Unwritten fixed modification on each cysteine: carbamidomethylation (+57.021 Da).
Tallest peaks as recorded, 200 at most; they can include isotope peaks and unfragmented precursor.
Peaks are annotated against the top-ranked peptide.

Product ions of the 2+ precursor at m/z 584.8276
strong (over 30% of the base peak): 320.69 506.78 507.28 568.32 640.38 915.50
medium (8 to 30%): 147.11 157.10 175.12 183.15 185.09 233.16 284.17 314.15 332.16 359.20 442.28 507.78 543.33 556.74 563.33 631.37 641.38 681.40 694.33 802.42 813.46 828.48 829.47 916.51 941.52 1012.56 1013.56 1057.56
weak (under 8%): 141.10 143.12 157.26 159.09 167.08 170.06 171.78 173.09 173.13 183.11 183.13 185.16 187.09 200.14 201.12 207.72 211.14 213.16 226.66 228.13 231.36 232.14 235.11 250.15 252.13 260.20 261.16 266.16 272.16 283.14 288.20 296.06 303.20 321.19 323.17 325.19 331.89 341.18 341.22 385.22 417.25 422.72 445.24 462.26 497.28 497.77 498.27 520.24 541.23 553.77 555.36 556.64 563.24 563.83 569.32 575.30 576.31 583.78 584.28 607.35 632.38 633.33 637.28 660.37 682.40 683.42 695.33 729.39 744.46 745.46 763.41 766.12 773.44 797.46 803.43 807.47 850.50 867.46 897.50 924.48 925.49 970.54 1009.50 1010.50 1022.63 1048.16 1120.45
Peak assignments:
- y1, 147.11
- b1, 157.10
- y2-18, 266.16
- y2, 284.17
- internal PSF-18, 314.15
- b3-18, 323.17
- internal PSF, 332.16
- b3, 341.18
- internal PSFL, 445.24
- y4, 497.28
- y9-18^2+, 497.77
- y9-18^2+ 13C, 498.27
- y9^2+, 506.78
- y9^2+ 13C, 507.28
- y9^2+ 13C2, 507.78
- y5, 568.32
- y5 13C, 569.32
- precursor-17^2+, 576.31
- y6, 681.40
- y6 13C, 682.40
- y7, 828.48
- y7 13C, 829.47
- y8, 915.50
- y8 13C, 916.51
- y9, 1012.56
- y9 13C, 1013.56
Proposed peptides:
1. [Carbamyl]-LPSFLANVHK, 99%
Modified residues: carbamylation on the N-terminus | Theoretical neutral mass: 1167.6400 Da | Intensity explained: 43% | Taxon: Homo sapiens | Neutral mass: 1167.641 Da | Order not shown by the fragments: N7-V8

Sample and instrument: Organism of origin: Homo sapiens. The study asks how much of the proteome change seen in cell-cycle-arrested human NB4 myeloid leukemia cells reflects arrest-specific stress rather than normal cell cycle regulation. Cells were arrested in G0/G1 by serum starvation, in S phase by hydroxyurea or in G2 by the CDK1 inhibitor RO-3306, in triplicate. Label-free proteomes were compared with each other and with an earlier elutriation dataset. Sample details: strain: NB4; material: cells; medium: RPMI-1640; method: label-free nanoLC-MS/MS, Q Exactive, Top10 HCD. Digestion: trypsin. Peptide fragmentation: HCD.